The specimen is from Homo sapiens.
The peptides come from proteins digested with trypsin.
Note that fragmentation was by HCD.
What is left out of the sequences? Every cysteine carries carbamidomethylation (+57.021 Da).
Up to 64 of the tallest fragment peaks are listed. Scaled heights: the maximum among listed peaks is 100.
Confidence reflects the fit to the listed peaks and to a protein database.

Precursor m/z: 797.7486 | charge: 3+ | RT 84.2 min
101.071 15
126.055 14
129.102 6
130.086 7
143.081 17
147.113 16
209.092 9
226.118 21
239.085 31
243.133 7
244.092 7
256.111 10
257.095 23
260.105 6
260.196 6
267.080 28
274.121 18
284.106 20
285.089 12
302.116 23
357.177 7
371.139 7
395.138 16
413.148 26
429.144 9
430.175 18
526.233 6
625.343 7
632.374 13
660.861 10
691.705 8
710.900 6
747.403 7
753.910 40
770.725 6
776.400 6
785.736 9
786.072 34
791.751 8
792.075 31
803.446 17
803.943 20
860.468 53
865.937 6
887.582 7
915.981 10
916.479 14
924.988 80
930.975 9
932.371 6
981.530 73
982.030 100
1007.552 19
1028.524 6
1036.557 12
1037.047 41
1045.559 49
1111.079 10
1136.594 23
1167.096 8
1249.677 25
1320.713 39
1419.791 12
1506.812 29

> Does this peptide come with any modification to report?
Yes. Modification entry: acetylation on the N-terminus.

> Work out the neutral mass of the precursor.
Computed: 2390.224 Da. Method: (m/z − 1.00728) × 3.

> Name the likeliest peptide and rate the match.
(ac)-QMQLENVSVALEFLDRESIK 99%

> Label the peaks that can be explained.
147.113 y1 | 260.196 y2 | 632.374 y5 | 747.403 y6 | 1007.552 y8 | 1136.594 y9 | 1249.677 y10 | 625.343 y10++ | 1320.713 y11 | 660.861 y11++ | 1419.791 y12 | 1506.812 y13 | 753.910 y13++ | 803.446 y14++ | 924.988 y16++ | 981.530 y17++ | 1045.559 y18++ | 1111.079 y19++ | 302.116 b2 | 430.175 b3 | 129.102 y1-H2O | 130.086 y1-NH3 | 915.981 y16-H2O++ | 916.479 y16-NH3++ | 1036.557 y18-H2O++ | 1037.047 y18-NH3++ | 284.106 b2-H2O | 285.089 b2-NH3 | 413.148 b3-NH3 | 526.233 b4-NH3 | 143.081 a1 | 274.121 a2 | 792.075 p-NH3+++ | 243.133 internal LE | 244.092 internal EN | 260.105 internal MQ | 357.177 internal LEN | 101.071 imm(Q) | 803.943 y14++ 13C | 982.030 y17++ 13C

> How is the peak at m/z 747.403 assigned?
The peak at m/z 747.403 is assigned to y6, which represents the last 6 residues (DRESIK), charge 1+.

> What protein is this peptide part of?
Filamin-A (FLNA, P21333), residues 101 to 120; the same sequence is also encoded elsewhere (other genes: 1).

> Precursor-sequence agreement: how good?
The theoretical m/z is 797.7457, which gives an error of +3.7 ppm.